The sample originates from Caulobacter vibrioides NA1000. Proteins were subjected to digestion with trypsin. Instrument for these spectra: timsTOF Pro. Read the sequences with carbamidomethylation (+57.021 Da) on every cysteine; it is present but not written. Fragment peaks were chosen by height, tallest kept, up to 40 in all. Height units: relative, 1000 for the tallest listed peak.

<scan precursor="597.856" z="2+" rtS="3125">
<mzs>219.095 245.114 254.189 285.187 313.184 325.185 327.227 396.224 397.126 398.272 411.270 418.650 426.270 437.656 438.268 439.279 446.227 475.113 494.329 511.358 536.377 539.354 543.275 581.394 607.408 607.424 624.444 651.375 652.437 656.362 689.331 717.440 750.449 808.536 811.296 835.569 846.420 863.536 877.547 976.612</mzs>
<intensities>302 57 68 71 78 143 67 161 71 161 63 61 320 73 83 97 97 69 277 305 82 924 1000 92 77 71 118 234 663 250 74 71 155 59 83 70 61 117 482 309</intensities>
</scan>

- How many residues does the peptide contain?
  The peptide has 13 residues.

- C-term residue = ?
  Glutamate (E).

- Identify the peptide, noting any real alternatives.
  1. LLAGALLPAGVAE (confidence 99%)

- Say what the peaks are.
  219.095 y2 | 313.184 internal LAGA | 325.185 internal PAGV | 396.224 internal PAGVA | 398.272 a5 | 426.270 b5 | 446.227 y5 | 511.358 a6 | 539.354 b6 | 543.275 y6 | 624.444 a7 | 652.437 b7 | 656.362 y7 | 877.547 b10 | 976.612 b11